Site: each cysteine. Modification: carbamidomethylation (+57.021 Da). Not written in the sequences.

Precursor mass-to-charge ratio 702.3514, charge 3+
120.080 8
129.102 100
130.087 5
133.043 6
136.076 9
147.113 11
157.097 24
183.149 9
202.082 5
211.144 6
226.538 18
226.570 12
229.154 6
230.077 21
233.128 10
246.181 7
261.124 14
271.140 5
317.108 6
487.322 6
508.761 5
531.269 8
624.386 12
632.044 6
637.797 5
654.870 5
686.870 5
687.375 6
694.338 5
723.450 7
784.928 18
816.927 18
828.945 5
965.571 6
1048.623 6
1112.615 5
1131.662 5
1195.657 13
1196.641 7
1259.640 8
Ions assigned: y1 = 147.113, y2 = 246.181, y4 = 487.322, y5 = 624.386, y6 = 723.450, y8 = 965.571, y9 = 1112.615, y10 = 1259.640, y11²⁺ = 686.870, y13²⁺ = 816.927, b2 = 157.097, b3 = 271.140, y1-NH3 = 130.087, y2-NH3 = 229.154, y10-CH4SO = 1195.657, y11-CH4SO²⁺ = 654.870, y13-CH4SO²⁺ = 784.928, a2 = 129.102, int(ND-CO) = 202.082, int(ND) = 230.077, int(PY-CO) = 233.128, int(PY) = 261.124, int(NDS) = 317.108, imm Y = 136.076, y11²⁺ iso1 = 687.375
Rank 1: GVNDSPYIM[+15.9949]M[+15.9949]ELVHQLVK (confidence 0.99)
Modified residues: oxidation on M9 and oxidation on M10
Chemical formula: C92H149N23O29S2
Calculated monoisotopic mass: 2104.0333 Da
From protein: L-lysine 2,3-aminomutase (Ferpe_0541, H9UAY6)
Location: 266-283
Protein's organism: Fervidobacterium pennivorans
Neutral mass: 2104.032 Da

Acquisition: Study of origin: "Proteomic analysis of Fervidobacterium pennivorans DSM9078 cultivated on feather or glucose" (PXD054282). The sample material stems from Fervidobacterium pennivorans DSM 9078. Sample conditions: strain: DSM 9078; genome: CP003260. The digestion used trypsin. Tandem mass spectra were obtained on Orbitrap Exploris 480.